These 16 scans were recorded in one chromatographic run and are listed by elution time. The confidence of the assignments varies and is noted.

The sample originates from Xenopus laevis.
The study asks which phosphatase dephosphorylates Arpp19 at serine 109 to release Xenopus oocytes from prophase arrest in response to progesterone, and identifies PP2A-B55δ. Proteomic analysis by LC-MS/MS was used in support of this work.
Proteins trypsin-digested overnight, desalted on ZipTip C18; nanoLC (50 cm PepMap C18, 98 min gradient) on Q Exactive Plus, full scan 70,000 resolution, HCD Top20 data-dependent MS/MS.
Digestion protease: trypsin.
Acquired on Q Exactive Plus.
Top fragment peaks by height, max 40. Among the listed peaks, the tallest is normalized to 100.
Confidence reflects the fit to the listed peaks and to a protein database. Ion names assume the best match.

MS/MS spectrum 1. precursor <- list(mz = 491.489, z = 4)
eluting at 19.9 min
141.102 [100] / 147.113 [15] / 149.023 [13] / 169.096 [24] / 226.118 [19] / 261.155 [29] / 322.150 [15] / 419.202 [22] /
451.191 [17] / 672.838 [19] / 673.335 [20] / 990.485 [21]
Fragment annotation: 147.113 y1 | 261.155 y2 | 990.485 y8 | 672.838 y11^2 | 169.096 b2 | 141.102 a2 | 322.150 int(PSH) | 419.202 int(PPSH) | 451.191 int(PSHE) | 673.335 y11^2 13C
Peptide: APPSHEPEKTEEEQLNK (prob. 0.80)
Precursor neutral mass: 1961.927 Da

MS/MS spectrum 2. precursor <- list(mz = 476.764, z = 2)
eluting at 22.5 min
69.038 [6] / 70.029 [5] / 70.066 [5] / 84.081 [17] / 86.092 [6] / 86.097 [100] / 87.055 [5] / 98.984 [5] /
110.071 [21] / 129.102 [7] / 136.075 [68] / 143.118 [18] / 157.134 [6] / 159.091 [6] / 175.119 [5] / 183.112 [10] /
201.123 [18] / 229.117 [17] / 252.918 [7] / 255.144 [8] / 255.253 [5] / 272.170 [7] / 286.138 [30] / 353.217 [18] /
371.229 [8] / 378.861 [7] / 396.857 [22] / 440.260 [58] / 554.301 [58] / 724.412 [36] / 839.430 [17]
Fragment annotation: 175.119 y1 | 554.301 y4 | 724.412 y6 | 229.117 b2 | 286.138 b3 | 201.123 a2 | 86.097 imm. L/I | 110.071 imm. H
Peptide: DLGIHIER (prob. 0.55)
Precursor neutral mass: 951.513 Da

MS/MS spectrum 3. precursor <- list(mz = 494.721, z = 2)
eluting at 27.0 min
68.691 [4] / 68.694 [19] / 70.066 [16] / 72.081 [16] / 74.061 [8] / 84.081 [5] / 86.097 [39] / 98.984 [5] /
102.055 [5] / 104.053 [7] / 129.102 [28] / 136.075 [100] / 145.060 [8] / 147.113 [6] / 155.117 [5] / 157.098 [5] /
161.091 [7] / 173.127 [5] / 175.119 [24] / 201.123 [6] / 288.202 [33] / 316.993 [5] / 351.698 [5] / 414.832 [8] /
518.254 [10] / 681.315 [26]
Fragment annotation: 175.119 y1 | 288.202 y2 | 518.254 y4 | 681.315 y5 | 145.060 b2 | 86.097 imm. L/I | 136.075 imm. Y
Peptide: SGYYDDLR (prob. 0.85)
Precursor neutral mass: 987.427 Da
Residues the ladder does not order: S1-G2

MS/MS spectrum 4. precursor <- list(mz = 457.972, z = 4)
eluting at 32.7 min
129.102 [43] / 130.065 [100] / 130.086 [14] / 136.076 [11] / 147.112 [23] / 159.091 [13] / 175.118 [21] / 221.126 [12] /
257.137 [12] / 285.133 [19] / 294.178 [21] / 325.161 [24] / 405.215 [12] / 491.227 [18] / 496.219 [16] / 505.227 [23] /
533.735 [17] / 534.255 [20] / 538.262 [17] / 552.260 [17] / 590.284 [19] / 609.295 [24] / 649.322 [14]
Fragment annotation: none
Peptide: none found
Precursor neutral mass: 1827.859 Da

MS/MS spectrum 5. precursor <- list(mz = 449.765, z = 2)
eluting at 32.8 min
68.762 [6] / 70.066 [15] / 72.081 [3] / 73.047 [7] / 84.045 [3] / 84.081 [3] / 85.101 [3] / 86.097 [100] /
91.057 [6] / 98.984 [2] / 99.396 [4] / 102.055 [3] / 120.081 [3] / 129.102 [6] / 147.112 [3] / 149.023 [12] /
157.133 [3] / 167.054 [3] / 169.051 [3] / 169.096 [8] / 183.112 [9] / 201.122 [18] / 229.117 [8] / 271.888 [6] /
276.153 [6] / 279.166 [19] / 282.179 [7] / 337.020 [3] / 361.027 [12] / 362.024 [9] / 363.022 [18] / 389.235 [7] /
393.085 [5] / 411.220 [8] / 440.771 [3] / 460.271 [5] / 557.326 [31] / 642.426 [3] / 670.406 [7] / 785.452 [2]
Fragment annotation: 147.112 y1 | 276.153 y2 | 389.235 y3 | 460.271 y4 | 557.326 y5 | 279.166 y5^2 | 670.406 y6 | 229.117 b2 | 129.102 y1-H2O | 102.055 a1 | 201.122 a2 | 169.096 int(PA) | 282.179 int(LPA) | 411.220 int(PALE) | 70.066 imm. P | 72.081 imm. V | 84.045 imm. E-H2O | 84.081 imm. K-NH3 | 86.097 imm. L/I
Peptide: EVLPALEK (prob. 0.90)
Protein match: Prefoldin subunit 2 (LOC108700410, A0A1L8F506)
Precursor neutral mass: 897.515 Da
Residues the ladder does not order: E1-V2

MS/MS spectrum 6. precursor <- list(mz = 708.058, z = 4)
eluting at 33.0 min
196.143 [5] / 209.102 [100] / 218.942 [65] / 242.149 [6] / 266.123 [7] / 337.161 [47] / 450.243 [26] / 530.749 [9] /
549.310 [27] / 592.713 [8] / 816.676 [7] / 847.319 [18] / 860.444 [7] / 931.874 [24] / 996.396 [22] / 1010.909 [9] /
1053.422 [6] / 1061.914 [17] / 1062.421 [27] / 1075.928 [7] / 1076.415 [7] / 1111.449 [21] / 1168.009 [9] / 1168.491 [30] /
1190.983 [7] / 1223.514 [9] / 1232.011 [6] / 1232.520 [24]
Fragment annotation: none
Peptide: not identified
Precursor neutral mass: 2828.203 Da

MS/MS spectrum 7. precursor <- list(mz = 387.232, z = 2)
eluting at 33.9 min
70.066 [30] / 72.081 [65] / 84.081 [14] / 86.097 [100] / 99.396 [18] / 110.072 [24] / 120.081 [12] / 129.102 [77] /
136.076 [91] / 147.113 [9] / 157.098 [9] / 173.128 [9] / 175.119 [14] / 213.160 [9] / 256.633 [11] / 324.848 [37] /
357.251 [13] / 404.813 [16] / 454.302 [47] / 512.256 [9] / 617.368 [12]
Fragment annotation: 147.113 y1 | 357.251 y3 | 454.302 y4 | 617.368 y5 | 157.098 b2 | 129.102 a2 | 70.066 imm. P | 72.081 imm. V | 84.081 imm. K-NH3 | 86.097 imm. L/I | 136.076 imm. Y
Peptide: GVYPPIK (prob. 0.80)
Precursor neutral mass: 772.449 Da

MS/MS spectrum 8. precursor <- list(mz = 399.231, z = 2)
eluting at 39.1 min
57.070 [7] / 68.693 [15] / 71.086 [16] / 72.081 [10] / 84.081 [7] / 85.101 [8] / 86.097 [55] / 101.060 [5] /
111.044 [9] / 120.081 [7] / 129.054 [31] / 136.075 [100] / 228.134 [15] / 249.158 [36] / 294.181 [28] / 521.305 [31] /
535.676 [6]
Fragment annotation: none
Peptide: no reliable match
Precursor neutral mass: 796.447 Da

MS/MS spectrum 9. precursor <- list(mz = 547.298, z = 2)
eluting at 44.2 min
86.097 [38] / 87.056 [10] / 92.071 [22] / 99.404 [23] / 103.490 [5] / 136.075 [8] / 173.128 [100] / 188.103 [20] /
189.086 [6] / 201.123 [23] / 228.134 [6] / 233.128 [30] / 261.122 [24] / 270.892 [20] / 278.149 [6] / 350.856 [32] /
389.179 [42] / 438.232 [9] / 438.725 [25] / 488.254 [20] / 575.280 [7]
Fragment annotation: none
Peptide: not identified
Precursor neutral mass: 1092.581 Da

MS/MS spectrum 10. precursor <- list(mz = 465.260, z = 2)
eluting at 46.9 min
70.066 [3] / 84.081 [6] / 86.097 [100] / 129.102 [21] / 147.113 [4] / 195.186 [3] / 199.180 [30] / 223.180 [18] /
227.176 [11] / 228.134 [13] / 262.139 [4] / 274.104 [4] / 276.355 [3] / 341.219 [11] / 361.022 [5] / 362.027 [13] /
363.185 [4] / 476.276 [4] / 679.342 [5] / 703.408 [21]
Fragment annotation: none
Peptide: no reliable match
Precursor neutral mass: 928.505 Da

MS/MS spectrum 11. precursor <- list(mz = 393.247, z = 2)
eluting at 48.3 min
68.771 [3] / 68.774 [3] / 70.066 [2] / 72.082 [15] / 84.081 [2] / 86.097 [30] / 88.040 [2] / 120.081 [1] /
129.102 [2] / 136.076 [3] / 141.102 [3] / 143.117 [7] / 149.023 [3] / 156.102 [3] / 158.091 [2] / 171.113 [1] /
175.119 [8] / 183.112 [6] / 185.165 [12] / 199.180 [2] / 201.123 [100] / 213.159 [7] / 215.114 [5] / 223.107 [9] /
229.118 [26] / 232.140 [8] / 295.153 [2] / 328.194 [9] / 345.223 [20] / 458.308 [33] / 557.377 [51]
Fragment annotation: 175.119 y1 | 232.140 y2 | 345.223 y3 | 458.308 y4 | 557.377 y5 | 229.118 b2 | 158.091 y1-NH3 | 215.114 y2-NH3 | 328.194 y3-NH3 | 88.040 a1 | 201.123 a2 | 143.117 int(LG-CO) | 171.113 int(LG) | 185.165 int(IV-CO) | 213.159 int(IV) | 72.082 imm. V | 86.097 imm. L/I
Peptide: DIVILGR (prob. 0.95)
Precursor neutral mass: 784.479 Da
Residues the ladder does not order: D1-I2

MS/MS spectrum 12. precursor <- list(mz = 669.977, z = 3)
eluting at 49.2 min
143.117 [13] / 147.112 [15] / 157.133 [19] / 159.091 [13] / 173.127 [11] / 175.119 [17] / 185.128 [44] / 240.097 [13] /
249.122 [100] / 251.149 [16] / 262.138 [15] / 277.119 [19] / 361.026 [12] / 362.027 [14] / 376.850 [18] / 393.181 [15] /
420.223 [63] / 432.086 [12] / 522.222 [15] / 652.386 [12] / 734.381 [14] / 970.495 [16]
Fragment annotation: 147.112 y1 | 262.138 y2 | 393.181 y3 | 522.222 y4 | 734.381 y6 | 970.495 y8 | 277.119 b2 | 249.122 a2
Peptide: FEQDTAQSMHVLVEMDK (prob. 0.90)
Protein match: Conserved oligomeric Golgi complex subunit 7 (cog7.L, Q6GNU8)
Precursor neutral mass: 2006.909 Da
Residues the ladder does not order: F1-E2, Q3-M9, H10-V11, L12-V13

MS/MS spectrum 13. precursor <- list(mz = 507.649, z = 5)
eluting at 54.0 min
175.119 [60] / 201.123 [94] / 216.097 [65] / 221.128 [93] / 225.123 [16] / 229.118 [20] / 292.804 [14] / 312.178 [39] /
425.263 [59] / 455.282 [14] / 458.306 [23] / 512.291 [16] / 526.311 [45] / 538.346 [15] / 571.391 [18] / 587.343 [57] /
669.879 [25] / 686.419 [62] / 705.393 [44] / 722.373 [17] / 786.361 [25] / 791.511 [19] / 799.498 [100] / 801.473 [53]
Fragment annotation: none
Peptide: unidentified
Precursor neutral mass: 2533.209 Da

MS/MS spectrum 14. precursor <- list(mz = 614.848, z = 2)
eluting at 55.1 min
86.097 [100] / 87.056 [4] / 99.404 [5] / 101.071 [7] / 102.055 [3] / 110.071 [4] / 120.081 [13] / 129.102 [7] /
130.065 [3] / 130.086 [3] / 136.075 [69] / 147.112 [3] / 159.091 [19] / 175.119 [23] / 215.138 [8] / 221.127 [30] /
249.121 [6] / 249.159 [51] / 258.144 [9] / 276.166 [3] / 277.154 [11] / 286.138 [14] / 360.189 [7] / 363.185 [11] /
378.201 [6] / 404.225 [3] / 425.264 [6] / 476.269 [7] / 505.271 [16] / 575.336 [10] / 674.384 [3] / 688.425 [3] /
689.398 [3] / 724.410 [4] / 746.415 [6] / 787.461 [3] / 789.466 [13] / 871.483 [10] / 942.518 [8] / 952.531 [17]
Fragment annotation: 147.112 y1 | 363.185 y3 | 476.269 y4 | 575.336 y5 | 688.425 y6 | 789.466 y7 | 952.531 y8 | 277.154 b2 | 129.102 y1-H2O | 130.086 y1-NH3 | 249.159 a2 | 215.138 int(TL) | 360.189 int(LYT-H2O) | 378.201 int(LYT) | 86.097 imm. L/I | 136.075 imm. Y
Peptide: YLYTLVITDK (prob. 0.90)
Precursor neutral mass: 1227.681 Da
Residues the ladder does not order: Y1-L2, T8-D9

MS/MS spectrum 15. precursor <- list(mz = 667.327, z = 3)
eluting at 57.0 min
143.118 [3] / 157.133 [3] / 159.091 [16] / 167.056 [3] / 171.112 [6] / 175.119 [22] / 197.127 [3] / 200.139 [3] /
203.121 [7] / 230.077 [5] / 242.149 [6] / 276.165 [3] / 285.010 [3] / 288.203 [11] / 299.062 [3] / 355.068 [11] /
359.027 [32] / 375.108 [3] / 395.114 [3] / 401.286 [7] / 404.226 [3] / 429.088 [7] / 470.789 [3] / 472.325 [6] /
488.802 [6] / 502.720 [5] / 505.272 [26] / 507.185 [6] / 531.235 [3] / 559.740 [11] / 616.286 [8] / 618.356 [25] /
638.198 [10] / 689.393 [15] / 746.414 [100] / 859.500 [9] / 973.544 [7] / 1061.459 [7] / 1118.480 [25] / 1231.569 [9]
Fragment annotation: none
Peptide: unassigned
Precursor neutral mass: 1998.959 Da

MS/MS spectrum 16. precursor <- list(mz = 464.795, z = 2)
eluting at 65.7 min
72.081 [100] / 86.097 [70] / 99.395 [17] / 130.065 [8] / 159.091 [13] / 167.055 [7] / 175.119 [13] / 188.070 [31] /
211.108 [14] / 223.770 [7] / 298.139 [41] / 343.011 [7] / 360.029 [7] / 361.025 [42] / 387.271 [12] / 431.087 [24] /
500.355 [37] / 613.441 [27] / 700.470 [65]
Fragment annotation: 175.119 y1 | 387.271 y3 | 500.355 y4 | 613.441 y5 | 700.470 y6 | 211.108 b2-H2O | 298.139 b3-H2O | 72.081 imm. V | 86.097 imm. L/I
Peptide: [+42.0106]-SVSLLVIR (prob. 0.95)
Protein match: BRCA1-associated protein (brap.L, Q6DE17)
Precursor neutral mass: 927.575 Da
Residues the ladder does not order: S1-V2, V6-I7